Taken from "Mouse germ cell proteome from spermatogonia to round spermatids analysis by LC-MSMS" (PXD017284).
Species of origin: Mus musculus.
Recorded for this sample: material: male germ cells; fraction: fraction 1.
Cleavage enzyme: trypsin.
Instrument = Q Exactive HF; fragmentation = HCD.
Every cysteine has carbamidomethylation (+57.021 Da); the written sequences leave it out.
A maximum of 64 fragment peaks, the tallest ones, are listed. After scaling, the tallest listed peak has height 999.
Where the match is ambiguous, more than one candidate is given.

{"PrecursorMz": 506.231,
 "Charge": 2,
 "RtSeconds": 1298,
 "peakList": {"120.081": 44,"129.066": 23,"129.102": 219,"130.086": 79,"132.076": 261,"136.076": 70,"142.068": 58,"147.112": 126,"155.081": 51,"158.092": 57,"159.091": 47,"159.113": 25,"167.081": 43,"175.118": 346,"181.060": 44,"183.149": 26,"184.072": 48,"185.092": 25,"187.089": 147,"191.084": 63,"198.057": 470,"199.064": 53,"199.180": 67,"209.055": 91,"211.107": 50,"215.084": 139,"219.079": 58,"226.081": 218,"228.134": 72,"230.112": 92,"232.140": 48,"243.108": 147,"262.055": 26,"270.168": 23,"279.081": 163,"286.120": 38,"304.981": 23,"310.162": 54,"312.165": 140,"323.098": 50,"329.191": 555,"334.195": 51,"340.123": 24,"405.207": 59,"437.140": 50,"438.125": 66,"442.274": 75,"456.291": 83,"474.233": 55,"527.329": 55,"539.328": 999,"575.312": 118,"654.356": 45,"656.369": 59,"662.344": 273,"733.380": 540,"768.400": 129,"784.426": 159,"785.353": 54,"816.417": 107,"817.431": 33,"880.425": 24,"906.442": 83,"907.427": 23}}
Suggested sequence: MM(ox)ASGLTER [0.80] or M(ox)MASGLTER [0.15]
Species: Mus musculus
Fragment matches (best match):
y7	733.380
y1	175.118
y6	662.344
b2	279.081
b2-64	215.084
y5	575.312
y8-64	816.417
y3	405.207
y1-17	158.092
precursor-64^2	474.233
b3-64	286.120
Likely interfering peptide: VQQEAPALR/2 at m/z 506.28, with b2 228.134, y4 456.291, y5 527.329, y6 656.369, y7 784.426